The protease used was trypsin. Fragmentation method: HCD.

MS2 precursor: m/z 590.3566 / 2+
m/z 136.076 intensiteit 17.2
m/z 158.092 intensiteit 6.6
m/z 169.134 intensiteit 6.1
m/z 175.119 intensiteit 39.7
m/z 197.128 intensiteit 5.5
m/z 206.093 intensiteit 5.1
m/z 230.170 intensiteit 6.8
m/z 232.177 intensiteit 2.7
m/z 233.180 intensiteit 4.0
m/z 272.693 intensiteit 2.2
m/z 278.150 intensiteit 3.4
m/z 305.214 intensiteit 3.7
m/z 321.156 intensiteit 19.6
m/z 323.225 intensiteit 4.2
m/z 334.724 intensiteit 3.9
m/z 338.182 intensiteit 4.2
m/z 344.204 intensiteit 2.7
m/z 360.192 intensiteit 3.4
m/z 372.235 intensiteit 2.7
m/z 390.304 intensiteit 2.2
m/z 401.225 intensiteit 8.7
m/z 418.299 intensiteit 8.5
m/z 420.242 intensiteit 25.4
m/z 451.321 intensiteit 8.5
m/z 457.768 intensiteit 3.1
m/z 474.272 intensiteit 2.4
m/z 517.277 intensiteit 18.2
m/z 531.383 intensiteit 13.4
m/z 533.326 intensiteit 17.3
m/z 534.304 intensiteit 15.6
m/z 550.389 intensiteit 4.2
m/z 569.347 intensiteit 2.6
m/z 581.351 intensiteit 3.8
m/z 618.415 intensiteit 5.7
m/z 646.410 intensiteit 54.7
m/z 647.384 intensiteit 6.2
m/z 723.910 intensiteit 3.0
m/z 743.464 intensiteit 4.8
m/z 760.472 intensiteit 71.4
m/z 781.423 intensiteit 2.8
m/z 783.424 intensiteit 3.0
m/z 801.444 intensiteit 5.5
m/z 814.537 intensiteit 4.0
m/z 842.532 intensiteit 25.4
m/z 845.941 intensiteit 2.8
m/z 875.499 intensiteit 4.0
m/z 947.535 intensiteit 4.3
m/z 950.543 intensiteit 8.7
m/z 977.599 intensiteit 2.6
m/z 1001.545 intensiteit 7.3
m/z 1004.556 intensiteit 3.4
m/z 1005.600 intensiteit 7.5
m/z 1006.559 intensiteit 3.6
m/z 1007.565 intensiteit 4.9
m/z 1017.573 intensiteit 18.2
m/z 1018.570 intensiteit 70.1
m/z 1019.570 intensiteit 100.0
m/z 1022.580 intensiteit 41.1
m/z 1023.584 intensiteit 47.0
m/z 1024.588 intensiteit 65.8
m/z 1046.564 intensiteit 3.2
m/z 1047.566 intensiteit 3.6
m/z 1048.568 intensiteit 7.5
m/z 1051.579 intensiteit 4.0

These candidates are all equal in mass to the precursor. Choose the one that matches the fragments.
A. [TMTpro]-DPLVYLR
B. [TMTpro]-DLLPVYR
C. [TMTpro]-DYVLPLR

[TMTpro]-DLLPVYR, candidate B. The matched b and y ions number 4 for A, 11 for B and 4 for C.

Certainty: firm, 99%
Interpreted peaks:
immonium Y 136.076
y1-NH3 158.092
y1 175.119
tag ion 305.214
y2-NH3 321.156
y2 338.182
int(PVY) 360.192
b1 420.242
y4-NH3 517.277
b2 533.326
y4 534.304
precursor-H2O++ 581.351
a3 618.415
b3 646.410
y5 647.384
b4 743.464
y6 760.472
a5 814.537
b5 842.532
a6 977.599
b6 1005.600